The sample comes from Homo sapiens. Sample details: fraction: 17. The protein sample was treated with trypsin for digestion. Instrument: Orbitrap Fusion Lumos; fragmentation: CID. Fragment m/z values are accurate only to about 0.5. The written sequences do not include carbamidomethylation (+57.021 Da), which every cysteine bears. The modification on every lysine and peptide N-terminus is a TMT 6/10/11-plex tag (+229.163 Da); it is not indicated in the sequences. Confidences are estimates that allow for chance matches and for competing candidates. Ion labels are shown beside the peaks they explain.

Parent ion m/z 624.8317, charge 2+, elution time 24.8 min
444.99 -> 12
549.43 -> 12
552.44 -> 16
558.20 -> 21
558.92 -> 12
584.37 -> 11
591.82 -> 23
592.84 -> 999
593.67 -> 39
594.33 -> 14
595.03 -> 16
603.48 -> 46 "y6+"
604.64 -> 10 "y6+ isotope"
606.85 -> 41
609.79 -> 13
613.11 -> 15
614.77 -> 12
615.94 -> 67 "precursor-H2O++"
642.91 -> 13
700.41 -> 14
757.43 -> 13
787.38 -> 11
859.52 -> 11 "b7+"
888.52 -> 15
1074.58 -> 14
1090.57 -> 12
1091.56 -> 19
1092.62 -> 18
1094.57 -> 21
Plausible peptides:
- MTSPAAAQSR - 90%
Modifications: only the fixed ones
Mass error: -0.5 ppm
Bond coverage: 2 of 9
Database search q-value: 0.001
Organism: Homo sapiens
Precursor neutral mass: 1247.649 Da
Order taken from the database: M1-P4, Q8-R10